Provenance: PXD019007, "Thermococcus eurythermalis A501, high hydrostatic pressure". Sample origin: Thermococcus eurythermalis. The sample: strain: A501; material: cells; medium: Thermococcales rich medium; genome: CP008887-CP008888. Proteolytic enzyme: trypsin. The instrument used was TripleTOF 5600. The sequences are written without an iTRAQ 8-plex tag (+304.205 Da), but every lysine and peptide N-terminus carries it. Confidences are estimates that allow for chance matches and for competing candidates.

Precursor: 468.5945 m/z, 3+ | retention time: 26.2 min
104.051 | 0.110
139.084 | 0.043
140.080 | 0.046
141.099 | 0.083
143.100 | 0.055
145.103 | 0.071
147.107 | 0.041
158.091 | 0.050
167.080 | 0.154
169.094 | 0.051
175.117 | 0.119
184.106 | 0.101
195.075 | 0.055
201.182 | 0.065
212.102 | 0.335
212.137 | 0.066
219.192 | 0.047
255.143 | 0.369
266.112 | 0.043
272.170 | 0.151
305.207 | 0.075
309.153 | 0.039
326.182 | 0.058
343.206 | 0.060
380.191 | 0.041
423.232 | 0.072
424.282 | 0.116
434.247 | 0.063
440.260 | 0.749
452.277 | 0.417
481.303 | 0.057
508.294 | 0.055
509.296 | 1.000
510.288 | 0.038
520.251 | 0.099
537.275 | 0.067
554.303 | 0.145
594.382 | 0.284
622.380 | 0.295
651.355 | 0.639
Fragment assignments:
104.051,M immonium
158.091,y(1)-17
169.094,int. PA
175.117,y(1)
184.106,int. PN-28
212.102,int. PN
255.143,y(2)-17
272.170,y(2)
309.153,int. PNP
326.182,y(6)^2
343.206,y(3)
380.191,int. PNPA
423.232,y(4)-17
424.282,a(1)
440.260,y(4)
452.277,b(1)
481.303,a(2)
509.296,b(2)
537.275,y(5)-17
554.303,y(5)
594.382,a(3)
622.380,b(3)
651.355,y(6)
Rank 1: FGIMPNPAPR (prob. 0.99)
Mass error: -5.8 ppm | Share of listed intensity explained: 83% | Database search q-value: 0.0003 | Source protein: NADH dehydrogenase (TEU_08455, A0A097QV54) | Residues: 56-65 | Residues whose order the peaks leave open: none